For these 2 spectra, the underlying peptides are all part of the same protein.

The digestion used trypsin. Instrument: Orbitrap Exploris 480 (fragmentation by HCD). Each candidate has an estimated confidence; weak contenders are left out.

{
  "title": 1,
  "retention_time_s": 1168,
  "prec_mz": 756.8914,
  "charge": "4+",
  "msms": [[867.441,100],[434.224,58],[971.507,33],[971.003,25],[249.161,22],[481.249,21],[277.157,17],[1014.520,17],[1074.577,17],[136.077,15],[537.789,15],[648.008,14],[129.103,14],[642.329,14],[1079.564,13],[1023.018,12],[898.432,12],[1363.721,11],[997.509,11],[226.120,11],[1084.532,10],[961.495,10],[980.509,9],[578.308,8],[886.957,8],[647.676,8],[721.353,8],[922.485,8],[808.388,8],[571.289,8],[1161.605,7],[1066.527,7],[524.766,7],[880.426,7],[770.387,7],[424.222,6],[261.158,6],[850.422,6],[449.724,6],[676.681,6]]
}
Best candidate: IYYKNESVSPAGSHKPNTAIPQAFYNK (prob. 99%)
Matched peaks: y2 (261.158); y3 (424.222); y4 (571.289); y5 (642.329); y6 (770.387); y7 (867.441); y7^2 (434.224); y8 (980.509); y12 (1363.721); y16^2 (886.957); y17^2 (922.485); y18^2 (971.003); y18^3 (647.676); y19^2 (1014.520); y19^3 (676.681); b2 (277.157); b7 (898.432); b7^2 (449.724); b8 (997.509); b9 (1084.532); b19^2 (1023.018); b20^2 (1079.564); y1-H2O (129.103); y7-NH3 (850.422); b7-H2O (880.426); b9-H2O (1066.527); a2 (249.161); internal PQ (226.120); internal PAGSHK (578.308); Y immonium (136.077); y18^3 M+1 (648.008); y18^2 M+1 (971.507)

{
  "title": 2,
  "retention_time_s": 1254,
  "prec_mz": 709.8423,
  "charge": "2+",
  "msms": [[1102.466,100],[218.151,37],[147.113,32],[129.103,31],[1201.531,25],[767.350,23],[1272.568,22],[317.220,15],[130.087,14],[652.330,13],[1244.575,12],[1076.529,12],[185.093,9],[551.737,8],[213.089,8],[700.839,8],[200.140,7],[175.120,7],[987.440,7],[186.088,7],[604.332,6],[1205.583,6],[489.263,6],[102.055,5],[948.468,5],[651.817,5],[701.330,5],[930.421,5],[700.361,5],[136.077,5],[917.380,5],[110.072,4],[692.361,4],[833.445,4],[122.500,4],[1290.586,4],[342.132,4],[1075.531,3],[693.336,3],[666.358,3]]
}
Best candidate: GQFRYDYGDVAK (prob. 99%)
Matched peaks: y1 (147.113); y2 (218.151); y3 (317.220); b2 (186.088); b4 (489.263); b5 (652.330); b6 (767.350); b7 (930.421); b8 (987.440); b9 (1102.466); b9^2 (551.737); b10 (1201.531); b11 (1272.568); y1-H2O (129.103); y1-NH3 (130.087); y2-H2O (200.140); a11 (1244.575); precursor-H2O^2 (700.839); precursor-NH3^2 (701.330); Y immonium (136.077)

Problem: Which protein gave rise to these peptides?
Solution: Tryptophan synthase beta chain (trpB, A0A4P6HJQ9, Solidesulfovibrio carbinolicus).

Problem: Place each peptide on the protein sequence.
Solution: IYYKNESVSPAGSHKPNTAIPQAFYNK (97-123), GQFRYDYGDVAK (301-312).

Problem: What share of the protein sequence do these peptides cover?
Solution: Covered: 39 of 447 residues = 9%.